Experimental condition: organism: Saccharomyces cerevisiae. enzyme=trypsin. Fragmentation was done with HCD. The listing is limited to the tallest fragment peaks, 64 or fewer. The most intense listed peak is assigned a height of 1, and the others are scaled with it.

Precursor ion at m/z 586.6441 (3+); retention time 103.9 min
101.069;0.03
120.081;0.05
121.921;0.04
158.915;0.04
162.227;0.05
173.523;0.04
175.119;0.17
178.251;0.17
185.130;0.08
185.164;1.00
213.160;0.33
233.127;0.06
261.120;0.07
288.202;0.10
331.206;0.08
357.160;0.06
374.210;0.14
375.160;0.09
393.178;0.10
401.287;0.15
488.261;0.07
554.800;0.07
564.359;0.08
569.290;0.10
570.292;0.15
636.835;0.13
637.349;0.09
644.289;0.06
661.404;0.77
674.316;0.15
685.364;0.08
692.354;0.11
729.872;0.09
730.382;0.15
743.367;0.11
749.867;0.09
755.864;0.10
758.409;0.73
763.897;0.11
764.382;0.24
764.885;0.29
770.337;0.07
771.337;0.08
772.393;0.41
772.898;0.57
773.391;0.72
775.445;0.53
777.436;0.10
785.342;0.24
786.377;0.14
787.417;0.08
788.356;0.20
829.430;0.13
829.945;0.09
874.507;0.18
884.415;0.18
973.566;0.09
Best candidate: VLSGEFQVVNPYLLR, carrying an aluminium ion in place of three protons (+23.958 Da) at an undetermined site
Certainty: fairly high
Measured neutral mass: 1756.910 Da
Ion assignments: 185.164 a2, 661.404 y5, 758.409 y6-NH3, 773.391 y13^2+, 775.445 y6, 213.160 b2, 764.885 y13-NH3^2+, 785.342 b7, 764.382 y13-H2O^2+, 874.507 y7, 884.415 b8, 175.119 y1, 401.287 y3, 374.210 int(PYL), 692.354 y11-H2O^2+, 288.202 y2, 973.566 y8, 729.872 y12^2+, 564.359 y4, 331.206 y5^2+, 120.081 imm. F, 101.069 imm. Q